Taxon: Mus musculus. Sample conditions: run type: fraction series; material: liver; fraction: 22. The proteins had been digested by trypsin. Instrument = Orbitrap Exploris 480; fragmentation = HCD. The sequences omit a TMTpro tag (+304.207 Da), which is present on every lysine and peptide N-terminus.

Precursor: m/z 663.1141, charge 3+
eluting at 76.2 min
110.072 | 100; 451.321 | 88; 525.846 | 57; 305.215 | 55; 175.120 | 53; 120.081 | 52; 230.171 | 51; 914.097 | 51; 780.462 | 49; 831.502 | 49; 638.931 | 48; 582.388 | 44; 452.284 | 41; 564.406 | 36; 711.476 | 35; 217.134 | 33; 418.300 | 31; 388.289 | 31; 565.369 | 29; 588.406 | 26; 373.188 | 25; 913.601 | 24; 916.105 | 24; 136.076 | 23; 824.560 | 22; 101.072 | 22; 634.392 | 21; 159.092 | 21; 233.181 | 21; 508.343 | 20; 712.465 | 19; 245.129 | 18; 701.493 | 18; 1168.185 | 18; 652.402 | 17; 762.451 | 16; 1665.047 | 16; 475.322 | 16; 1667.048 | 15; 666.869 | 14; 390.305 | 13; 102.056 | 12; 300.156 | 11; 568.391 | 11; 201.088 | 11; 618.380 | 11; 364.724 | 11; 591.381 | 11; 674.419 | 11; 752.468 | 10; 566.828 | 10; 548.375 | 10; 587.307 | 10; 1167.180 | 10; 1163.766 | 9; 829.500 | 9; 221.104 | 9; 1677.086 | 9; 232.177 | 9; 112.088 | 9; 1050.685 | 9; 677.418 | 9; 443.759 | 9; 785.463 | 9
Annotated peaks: 451.32 (y1 +K); 564.41 (y2 +L); 711.48 (y3 +F); 824.56 (y4 +L); 418.30 (b1 +L); 1050.69 (b4 +KAE); 525.85 (b4++); 1163.77 (b5 +I); 582.39 (b5++); 638.93 (b6++ +L); 712.47 (b7++ +F); 390.31 (a1); 102.06 (imm E); 120.08 (imm F); 305.22 (cleaved tag)
Rank 1: LKAEILFLK, 99%
Formula: C77[13C]21H166N14[15N]6O21
Error: +7.1 ppm
Explained intensity: 33%
Backbone bonds with an ion: 6 of 8
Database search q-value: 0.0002
Source protein: Rab GTPase-binding effector protein 1 (Rabep1, O35551)
Organism: Mus musculus
Measured neutral mass: 1986.320 Da
Order not shown by the fragments: K2-E4